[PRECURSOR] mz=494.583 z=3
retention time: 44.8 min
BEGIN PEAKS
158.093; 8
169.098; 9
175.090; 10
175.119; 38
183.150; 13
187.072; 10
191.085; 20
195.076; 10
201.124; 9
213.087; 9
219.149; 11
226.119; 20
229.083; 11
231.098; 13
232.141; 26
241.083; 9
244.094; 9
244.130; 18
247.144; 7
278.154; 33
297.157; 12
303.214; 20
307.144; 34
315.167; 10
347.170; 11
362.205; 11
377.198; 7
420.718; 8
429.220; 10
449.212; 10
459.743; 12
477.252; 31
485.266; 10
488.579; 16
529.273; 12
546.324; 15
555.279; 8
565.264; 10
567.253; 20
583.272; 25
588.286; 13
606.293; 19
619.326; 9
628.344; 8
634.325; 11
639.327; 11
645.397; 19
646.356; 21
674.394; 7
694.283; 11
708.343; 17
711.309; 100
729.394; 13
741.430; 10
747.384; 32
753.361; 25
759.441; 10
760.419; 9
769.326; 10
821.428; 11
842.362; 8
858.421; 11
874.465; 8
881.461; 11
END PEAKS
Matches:
1) EEDKVKFEGLC(cam)K [highly likely, 90%]
PTMs: carbamidomethylation on C11
Formula: C64H104N16O22S
Monoisotopic mass: 1480.7232 Da
Share of listed intensity explained: 20%
Backbone bonds with an ion: 5 of 11
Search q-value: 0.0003
Observed mass: 1480.727 Da
Residues whose order the peaks leave open: E1-V5, G9-L10, C11-K12
Peak labels:
231.098: a2
241.083: b2-H2O
307.144: y2
477.252: y4
488.579: p-H2O(3+)
583.272: b5-H2O
588.286: y5-H2O
606.293: y5
753.361: y6
881.461: y7
Probably mixed in: ADGVVAISQK [z=2] - b2 187.072, b3 244.094, y3 362.205, y5 546.324, y6 645.397

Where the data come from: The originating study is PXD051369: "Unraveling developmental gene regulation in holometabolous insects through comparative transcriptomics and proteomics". Sample origin: Bombyx mori. Sample conditions: material: whole animal; time: pupa, day 3 post-pupation; stage: pupa. Proteolytic enzyme: trypsin. Setup: Orbitrap Exploris 480, HCD.